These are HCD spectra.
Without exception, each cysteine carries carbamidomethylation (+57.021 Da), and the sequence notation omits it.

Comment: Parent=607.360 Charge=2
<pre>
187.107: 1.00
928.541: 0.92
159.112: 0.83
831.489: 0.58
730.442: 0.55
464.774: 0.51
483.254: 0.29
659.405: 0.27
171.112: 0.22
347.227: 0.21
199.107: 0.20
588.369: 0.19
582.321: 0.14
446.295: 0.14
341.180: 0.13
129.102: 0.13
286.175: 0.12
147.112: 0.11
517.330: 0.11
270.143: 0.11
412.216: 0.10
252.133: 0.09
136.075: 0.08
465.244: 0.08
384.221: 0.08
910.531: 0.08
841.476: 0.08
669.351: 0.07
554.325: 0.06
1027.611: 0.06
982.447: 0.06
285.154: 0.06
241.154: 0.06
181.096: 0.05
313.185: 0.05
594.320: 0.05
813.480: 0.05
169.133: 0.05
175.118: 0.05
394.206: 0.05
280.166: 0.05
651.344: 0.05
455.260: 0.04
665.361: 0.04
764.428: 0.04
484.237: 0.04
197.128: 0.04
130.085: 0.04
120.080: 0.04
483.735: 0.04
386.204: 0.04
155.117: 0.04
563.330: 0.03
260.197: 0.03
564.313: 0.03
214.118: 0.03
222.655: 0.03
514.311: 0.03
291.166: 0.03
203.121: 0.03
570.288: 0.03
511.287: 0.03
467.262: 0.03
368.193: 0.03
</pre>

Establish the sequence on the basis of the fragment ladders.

For precursor m/z 607.360 and charge 2+: neutral mass 1212.705 Da.

y ladder (C-terminus first), start = water + proton (19.018):
y1 147.112: +128.094 = K
y2 260.197: +113.085 = L/I
y3 347.227: +87.030 = S
y4 446.295: +99.068 = V
y5 517.330: +71.035 = A
y6 588.369: +71.039 = A
y7 659.405: +71.036 = A
y8 730.442: +71.037 = A
y9 831.489: +101.047 = T
y10 928.541: +97.052 = P
y11 1027.611: +99.070 = V
Difference between MH+ and the last y ion: 186.10 = a gap, perhaps S + V

Starting from a proton (1.007), the b series reads from the N-terminus:
b2 187.107: +186.100 = a gap, perhaps S + V
b3 286.175: +99.068 = V

Partial sequence: {186.100}VPTAAAAVSLK. I and L are not distinguished.

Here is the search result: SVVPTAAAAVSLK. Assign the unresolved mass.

The gap of 186.100 is SV, calculated 186.100.
Calculated mass 1212.708 Da; observed 1212.705 Da.

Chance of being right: 0.99
Annotation: 129.102: y1-H2O; 130.085: y1-NH3; 147.112: y1; 159.112: a2; 169.133: internal-VP-CO; 171.112: internal-AV; 181.096: internal-PT-H2O; 187.107: b2; 197.128: internal-VP; 199.107: internal-PT; 214.118: internal-AAA; 252.133: internal-PTA-H2O; 260.197: y2; 270.143: internal-PTA; 285.154: internal-AAAA; 286.175: b3; 313.185: internal-AAAV; 341.180: internal-PTAA; 347.227: y3; 412.216: internal-PTAAA; 446.295: y4; 464.774: y10++; 483.254: internal-PTAAAA; 514.311: y11++; 517.330: y5; 588.369: y6; 659.405: y7; 730.442: y8; 813.480: y9-H2O; 831.489: y9; 910.531: y10-H2O; 928.541: y10; 1027.611: y11